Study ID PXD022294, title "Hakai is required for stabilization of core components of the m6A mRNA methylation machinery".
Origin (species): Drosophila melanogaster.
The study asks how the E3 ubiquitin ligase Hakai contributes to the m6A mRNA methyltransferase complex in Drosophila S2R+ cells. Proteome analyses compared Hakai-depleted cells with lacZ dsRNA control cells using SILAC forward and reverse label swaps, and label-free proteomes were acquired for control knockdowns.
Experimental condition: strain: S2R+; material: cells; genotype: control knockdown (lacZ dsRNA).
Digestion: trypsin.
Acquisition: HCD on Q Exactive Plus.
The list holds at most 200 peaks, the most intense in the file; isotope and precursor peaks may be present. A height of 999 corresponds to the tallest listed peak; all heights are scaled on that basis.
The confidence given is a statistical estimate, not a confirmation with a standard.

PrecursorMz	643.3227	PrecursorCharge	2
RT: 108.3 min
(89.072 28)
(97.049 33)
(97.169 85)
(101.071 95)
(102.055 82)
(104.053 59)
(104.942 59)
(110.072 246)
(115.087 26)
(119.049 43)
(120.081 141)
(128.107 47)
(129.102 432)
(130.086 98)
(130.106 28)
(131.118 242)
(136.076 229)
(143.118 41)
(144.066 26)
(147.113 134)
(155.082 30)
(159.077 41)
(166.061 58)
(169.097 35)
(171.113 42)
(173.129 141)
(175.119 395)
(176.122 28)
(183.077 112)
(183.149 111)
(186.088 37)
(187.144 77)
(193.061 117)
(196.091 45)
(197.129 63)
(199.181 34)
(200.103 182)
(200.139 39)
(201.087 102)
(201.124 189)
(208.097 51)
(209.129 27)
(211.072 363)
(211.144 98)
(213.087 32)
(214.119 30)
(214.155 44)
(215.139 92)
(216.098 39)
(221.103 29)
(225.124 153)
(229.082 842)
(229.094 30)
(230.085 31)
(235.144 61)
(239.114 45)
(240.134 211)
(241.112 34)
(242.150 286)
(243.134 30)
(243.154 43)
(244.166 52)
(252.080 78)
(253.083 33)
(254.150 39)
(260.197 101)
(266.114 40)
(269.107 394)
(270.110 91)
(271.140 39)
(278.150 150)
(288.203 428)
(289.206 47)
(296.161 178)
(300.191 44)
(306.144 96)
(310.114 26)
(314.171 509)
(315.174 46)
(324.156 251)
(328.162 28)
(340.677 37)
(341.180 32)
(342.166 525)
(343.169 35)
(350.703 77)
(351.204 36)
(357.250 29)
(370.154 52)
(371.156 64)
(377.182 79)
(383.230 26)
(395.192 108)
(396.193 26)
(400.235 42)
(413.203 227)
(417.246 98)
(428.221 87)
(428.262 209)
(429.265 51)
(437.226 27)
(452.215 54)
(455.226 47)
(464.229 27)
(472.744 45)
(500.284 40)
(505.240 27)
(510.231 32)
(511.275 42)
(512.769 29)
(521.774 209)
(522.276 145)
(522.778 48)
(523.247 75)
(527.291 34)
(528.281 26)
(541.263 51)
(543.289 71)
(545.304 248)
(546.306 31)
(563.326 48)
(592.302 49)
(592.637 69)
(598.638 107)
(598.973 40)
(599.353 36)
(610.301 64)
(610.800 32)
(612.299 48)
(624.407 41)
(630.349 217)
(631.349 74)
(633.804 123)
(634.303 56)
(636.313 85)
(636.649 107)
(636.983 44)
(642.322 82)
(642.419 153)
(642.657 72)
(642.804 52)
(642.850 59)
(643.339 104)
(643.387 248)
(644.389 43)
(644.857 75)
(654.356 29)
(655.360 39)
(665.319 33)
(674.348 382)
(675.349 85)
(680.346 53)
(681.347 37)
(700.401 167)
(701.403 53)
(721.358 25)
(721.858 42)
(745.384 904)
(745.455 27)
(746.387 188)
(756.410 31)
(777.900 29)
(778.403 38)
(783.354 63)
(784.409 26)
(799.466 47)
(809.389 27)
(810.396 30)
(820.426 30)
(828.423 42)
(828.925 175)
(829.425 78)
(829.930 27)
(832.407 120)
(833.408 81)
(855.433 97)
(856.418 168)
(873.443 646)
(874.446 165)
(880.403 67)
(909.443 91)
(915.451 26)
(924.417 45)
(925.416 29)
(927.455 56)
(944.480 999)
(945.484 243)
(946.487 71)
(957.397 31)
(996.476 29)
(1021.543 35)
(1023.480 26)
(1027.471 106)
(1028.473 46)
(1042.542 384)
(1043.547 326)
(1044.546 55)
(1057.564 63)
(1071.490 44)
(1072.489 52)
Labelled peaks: 101.071: immonium Q | 102.055: immonium E | 143.118: int GI-CO | 144.066: a1 | 171.113: int GI | 175.119: y1 | 176.122: y1 M+1 | 200.103: int AQ | 201.087: a2 | 211.072: b2-H2O | 215.139: int EI-CO | 225.124: int EI-H2O | 229.082: b2 | 230.085: b2 M+1 | 242.150: int GIA | 243.134: int EI | 243.154: int GIA M+1 | 271.140: int AQA | 288.203: y2 | 289.206: y2 M+1 | 314.171: a3 | 315.174: a3 M+1 | 324.156: b3-H2O | 342.166: b3 | 343.169: b3 M+1 | 395.192: b4-H2O | 396.193: b4-H2O M+1 | 413.203: b4 | 417.246: y3 | 428.221: y7-H2O^2 | 437.226: y7^2 | 464.229: y8-NH3^2 | 472.744: y8^2 | 523.247: b5-H2O | 527.291: y4-H2O | 528.281: y4-NH3 | 541.263: b5 | 545.304: y4 | 546.306: y4 M+1 | 612.299: b6 | 674.348: y5 | 675.349: y5 M+1 | 745.384: y6 | 746.387: y6 M+1 | 855.433: y7-H2O | 856.418: y7-NH3 | 873.443: y7 | 874.446: y7 M+1 | 927.455: y8-NH3 | 944.480: y8 | 945.484: y8 M+1 | 946.487: y8 M+2 | 1057.564: y9
Best hit: [Acetyl]-EGIAQAEQEIR
Probability: 0.80
Could also be: anything else (0.20)
Precursor neutral mass: 1284.631 Da